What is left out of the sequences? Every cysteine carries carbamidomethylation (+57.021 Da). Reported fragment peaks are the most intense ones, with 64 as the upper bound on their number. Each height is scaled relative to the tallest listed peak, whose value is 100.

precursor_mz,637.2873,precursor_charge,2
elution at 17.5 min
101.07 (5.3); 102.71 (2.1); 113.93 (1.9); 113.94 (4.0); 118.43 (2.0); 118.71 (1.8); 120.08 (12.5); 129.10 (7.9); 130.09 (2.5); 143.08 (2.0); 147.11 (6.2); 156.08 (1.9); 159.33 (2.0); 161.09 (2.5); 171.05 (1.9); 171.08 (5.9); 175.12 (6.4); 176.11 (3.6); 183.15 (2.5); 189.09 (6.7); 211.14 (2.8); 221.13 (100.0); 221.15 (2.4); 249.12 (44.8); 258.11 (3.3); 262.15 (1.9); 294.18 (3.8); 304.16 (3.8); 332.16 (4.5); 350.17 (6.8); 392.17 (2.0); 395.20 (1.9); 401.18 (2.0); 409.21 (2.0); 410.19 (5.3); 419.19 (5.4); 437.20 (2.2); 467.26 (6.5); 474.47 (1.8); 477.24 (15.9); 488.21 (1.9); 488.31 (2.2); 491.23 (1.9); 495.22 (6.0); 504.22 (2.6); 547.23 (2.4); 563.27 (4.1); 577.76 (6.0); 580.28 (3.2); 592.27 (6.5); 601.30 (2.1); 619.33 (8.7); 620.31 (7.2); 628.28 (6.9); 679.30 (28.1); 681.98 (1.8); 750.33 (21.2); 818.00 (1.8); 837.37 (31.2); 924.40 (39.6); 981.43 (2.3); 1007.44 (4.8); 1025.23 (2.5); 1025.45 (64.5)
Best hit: TFTSSASDSQSR (prob. 0.99)
Formula: C50H80N16O23; Calculated mass: 1272.5582 Da; Intensity explained: 78%; Bond coverage: 9 of 11; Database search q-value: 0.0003; Precursor neutral mass: 1272.560 Da; Stretches of unproven order: T1-F2, S9-Q10
Assignments:
101.07 (5.3) [immonium Q]; 102.71 (2.1) [?]; 113.93 (1.9) [?]; 113.94 (4.0) [?]; 118.43 (2.0) [?]; 118.71 (1.8) [?]; 120.08 (12.5) [immonium F]; 129.10 (7.9) [?]; 130.09 (2.5) [?]; 143.08 (2.0) [?]; 147.11 (6.2) [?]; 156.08 (1.9) [?]; 159.33 (2.0) [?]; 161.09 (2.5) [internal TS-CO]; 171.05 (1.9) [?]; 171.08 (5.9) [internal TS-H2O]; 175.12 (6.4) [y1]; 176.11 (3.6) [?]; 183.15 (2.5) [?]; 189.09 (6.7) [internal TS]; 211.14 (2.8) [?]; 221.13 (100.0) [a2]; 221.15 (2.4) [?]; 249.12 (44.8) [b2]; 258.11 (3.3) [?]; 262.15 (1.9) [y2]; 294.18 (3.8) [?]; 304.16 (3.8) [?]; 332.16 (4.5) [b3-H2O]; 350.17 (6.8) [b3]; 392.17 (2.0) [?]; 395.20 (1.9) [?]; 401.18 (2.0) [?]; 409.21 (2.0) [a4]; 410.19 (5.3) [y8-H2O 2+]; 419.19 (5.4) [y8 2+]; 437.20 (2.2) [b4]; 467.26 (6.5) [?]; 474.47 (1.8) [?]; 477.24 (15.9) [y4]; 488.21 (1.9) [?]; 488.31 (2.2) [?]; 491.23 (1.9) [?]; 495.22 (6.0) [?]; 504.22 (2.6) [y10-H2O 2+]; 547.23 (2.4) [?]; 563.27 (4.1) [?]; 577.76 (6.0) [y11-H2O 2+]; 580.28 (3.2) [?]; 592.27 (6.5) [y5]; 601.30 (2.1) [?]; 619.33 (8.7) [?]; 620.31 (7.2) [?]; 628.28 (6.9) [precursor-H2O 2+]; 679.30 (28.1) [y6]; 681.98 (1.8) [?]; 750.33 (21.2) [y7]; 818.00 (1.8) [?]; 837.37 (31.2) [y8]; 924.40 (39.6) [y9]; 981.43 (2.3) [?]; 1007.44 (4.8) [y10-H2O]; 1025.23 (2.5) [?]; 1025.45 (64.5) [y10]

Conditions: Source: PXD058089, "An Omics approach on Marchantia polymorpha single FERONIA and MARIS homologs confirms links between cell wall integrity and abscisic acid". Sampled organism(s): Marchantia polymorpha. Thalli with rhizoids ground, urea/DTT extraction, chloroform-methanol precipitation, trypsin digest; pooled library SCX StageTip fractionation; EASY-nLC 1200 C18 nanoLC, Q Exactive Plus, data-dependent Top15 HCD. Experimental condition: run type: fraction series; material: thallus with rhizoids; pooled conditions: Tak-1, Tak-2, Mpfer-1, Mpmri-1; extract: strong cation exchange fractionation; fraction: SCX fraction 5. The protease used was trypsin. How were the spectra acquired? On Q Exactive Plus, using HCD.